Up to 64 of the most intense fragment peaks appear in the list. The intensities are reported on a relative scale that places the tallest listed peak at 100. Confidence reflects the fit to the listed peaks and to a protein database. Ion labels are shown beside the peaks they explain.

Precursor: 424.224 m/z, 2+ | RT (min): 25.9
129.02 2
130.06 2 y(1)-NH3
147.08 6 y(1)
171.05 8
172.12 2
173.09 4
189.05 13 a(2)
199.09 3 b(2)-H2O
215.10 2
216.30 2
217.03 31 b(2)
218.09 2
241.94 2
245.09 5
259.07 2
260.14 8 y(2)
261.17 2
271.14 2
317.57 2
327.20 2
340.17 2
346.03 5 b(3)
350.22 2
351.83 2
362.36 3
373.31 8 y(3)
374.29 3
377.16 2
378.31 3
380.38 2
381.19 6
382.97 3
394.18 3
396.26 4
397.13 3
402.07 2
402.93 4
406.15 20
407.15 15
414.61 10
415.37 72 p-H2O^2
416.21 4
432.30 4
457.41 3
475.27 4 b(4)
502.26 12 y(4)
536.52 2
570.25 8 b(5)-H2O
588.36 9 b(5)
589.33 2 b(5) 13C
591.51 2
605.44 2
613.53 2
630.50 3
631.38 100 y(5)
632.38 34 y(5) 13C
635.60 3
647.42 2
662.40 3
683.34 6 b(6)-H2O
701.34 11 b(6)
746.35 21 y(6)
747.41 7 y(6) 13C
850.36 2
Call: TDEEILK
Confidence: 99%
Formula: C36H62N8O15
Monoisotopic mass: 846.4335 Da
Precursor neutral mass: 846.433 Da
Residues the ladder does not order: none

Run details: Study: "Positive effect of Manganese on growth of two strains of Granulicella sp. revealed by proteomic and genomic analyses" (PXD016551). The sample derives from Granulicella sp. Recorded for this sample: strain: WH15; genome: CP042596; material: cells (cytosolic protein extract); time: day 4 of growth; medium: PSYL5 medium. For digestion, trypsin was used. Fragmentation by CID; spectra measured on LTQ Orbitrap Velos. Expect fragment mass errors of up to 0.5 m/z.